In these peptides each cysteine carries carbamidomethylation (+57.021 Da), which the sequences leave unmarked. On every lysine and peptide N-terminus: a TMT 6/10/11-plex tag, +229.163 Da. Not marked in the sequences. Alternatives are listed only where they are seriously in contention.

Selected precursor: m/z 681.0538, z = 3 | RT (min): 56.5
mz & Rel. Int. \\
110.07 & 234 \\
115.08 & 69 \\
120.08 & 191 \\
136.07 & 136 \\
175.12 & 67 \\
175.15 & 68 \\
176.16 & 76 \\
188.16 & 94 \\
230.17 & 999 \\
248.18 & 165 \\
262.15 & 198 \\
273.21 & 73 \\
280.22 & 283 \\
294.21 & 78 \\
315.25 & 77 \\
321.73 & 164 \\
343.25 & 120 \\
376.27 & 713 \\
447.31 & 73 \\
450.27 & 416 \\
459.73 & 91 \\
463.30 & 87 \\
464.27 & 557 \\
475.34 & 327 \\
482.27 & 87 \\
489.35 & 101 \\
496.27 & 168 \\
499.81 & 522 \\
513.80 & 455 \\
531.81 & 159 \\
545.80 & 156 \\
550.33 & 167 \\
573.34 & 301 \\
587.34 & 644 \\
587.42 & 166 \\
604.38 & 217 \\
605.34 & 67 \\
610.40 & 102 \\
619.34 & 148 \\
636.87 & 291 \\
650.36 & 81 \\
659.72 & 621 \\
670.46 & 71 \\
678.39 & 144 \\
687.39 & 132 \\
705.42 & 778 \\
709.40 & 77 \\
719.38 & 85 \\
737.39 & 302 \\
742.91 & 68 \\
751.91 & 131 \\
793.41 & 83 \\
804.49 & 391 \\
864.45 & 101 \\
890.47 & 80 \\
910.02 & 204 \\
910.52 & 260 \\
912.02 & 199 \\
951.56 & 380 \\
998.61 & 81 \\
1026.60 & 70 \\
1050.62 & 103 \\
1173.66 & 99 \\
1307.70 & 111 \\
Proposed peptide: KM[+15.9949]PCVFVTEVK [99%]
Mods: oxidation on M2
Molecular formula: C84[13C]12H160N17[15N]3O23S2
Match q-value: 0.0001
Order taken from the database: P3-C4
Assignments: 230.17 -> tag ion, 705.42 -> y4, 376.27 -> y1, 659.72 -> precursor-CH4SO^3, 804.49 -> y5, 951.56 -> y6, 475.34 -> y2, 604.38 -> y3, 120.08 -> imm F, 496.27 -> b4^2, 587.42 -> b1, 545.80 -> b5^2, 619.34 -> b6^2, 1307.70 -> y9, 1050.62 -> y7, 1173.66 -> b6-CH4SO, 294.21 -> b1^2, 670.46 -> b2-CH4SO, 1026.60 -> b5-CH4SO

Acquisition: The analysed material came from Mus musculus. Sample conditions: run type: fraction series; material: striatum; mixed conditions: vehicle + L-dopa and sitagliptin + L-dopa; fraction: fraction 01. The protease used was trypsin. Spectra were acquired by HCD fragmentation; the instrument was Orbitrap Exploris 240.